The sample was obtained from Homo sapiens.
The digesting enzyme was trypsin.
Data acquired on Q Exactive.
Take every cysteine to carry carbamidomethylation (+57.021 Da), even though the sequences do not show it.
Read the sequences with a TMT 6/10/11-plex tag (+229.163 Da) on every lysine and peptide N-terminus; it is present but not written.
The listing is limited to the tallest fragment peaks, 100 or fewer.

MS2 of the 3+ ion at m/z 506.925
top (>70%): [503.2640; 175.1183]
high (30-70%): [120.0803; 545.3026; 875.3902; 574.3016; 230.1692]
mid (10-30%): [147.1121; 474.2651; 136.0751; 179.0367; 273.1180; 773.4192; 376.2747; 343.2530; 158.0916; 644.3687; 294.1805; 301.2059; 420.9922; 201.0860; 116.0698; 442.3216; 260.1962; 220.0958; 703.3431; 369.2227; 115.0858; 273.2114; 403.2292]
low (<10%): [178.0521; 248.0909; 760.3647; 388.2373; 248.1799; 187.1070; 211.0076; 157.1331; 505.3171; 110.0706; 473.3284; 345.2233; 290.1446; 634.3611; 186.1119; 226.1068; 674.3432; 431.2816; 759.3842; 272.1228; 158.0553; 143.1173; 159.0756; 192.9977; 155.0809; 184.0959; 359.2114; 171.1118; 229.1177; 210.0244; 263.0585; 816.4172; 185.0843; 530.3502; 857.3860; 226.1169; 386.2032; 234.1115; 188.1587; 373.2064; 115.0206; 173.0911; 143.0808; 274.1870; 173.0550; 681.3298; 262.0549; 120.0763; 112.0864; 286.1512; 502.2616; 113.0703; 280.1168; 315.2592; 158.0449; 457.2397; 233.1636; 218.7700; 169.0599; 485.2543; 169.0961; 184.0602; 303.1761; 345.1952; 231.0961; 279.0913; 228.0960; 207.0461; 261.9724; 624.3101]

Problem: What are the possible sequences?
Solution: ASDAEGDVAALN(+0.98)R (confident, 99%)

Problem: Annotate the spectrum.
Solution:
- 503.2640: b3
- 175.1183: y1
- 545.3026: y5
- 875.3902: b7
- 574.3016: b4
- 230.1692: cleaved tag
- 474.2651: y4
- 273.1180: y2-NH3
- 158.0916: y1-NH3
- 644.3687: y6
- 301.2059: b1
- 201.0860: internal AE
- 703.3431: b5
- 115.0858: internal AA-CO
- 273.2114: a1
- 403.2292: y3
- 760.3647: b6
- 388.2373: b2
- 290.1446: y2
- 272.1228: internal GDV
- 143.1173: internal VA-CO
- 171.1118: internal VA
- 229.1177: internal LN(+0.98)
- 816.4172: y8
- 857.3860: b7-H2O
- 386.2032: y3-NH3
- 173.0911: internal AE-CO
- 143.0808: internal AA
- 173.0550: internal GD
- 112.0864: imm. R-NH3
- 457.2397: y4-NH3
- 485.2543: b3-H2O

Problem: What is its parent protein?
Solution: Isoform 2 of Tropomyosin alpha-4 chain (TPM4, P67936-2), residues 78 to 90.

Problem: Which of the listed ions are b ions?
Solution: b1, b2, b3, b4, b5, b6 and b7.

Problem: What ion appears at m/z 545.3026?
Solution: At m/z 545.3026: y5, corresponding to the last 5 residues (AALNR), charge 1+.